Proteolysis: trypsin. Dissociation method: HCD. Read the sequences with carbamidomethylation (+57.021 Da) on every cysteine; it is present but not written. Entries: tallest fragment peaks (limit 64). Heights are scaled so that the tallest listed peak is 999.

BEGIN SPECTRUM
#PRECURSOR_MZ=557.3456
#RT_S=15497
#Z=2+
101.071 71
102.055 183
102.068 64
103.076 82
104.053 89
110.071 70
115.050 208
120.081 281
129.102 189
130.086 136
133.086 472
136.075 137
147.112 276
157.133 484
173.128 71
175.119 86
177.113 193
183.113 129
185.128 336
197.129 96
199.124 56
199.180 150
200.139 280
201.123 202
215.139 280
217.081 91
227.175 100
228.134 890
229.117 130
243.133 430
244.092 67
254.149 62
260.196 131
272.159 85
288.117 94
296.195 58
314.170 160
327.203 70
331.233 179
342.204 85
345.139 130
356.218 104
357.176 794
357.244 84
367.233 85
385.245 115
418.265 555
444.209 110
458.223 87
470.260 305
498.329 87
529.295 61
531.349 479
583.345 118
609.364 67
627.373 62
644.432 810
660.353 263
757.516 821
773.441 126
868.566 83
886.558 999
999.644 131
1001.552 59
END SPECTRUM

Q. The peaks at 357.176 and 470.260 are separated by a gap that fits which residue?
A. It works out to 113.084, which fits leucine or isoleucine (L/I) (residue mass 113.084).

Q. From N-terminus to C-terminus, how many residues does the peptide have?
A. Residues: 10.

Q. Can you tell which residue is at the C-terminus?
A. Lysine, symbol K.

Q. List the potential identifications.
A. (carb)-AIEIIISALK
Assignment confidence: 0.99

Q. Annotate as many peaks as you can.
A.
y1	147.11
y2	260.20
y3	331.23
y4	418.27
y5	531.35
y6	644.43
y7	757.52
y8	886.56
y9	999.64
b1	115.05
b2	228.13
b3	357.18
b4	470.26
b5	583.35
y1-H2O	129.10
y1-NH3	130.09
a2	200.14
AL-CO internal	157.13
IS-CO internal	173.13
IS-H2O internal	183.11
AL internal	185.13
II-CO internal	199.18
IS internal	201.12
IE-CO internal	215.14
II internal	227.18
IE internal	243.13
ISA-H2O internal	254.15
ISA internal	272.16
IEI internal	356.22
IISA internal	385.25
immonium E	102.06

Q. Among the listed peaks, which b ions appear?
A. b1, b2, b3, b4 and b5.

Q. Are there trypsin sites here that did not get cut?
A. No missed cleavages.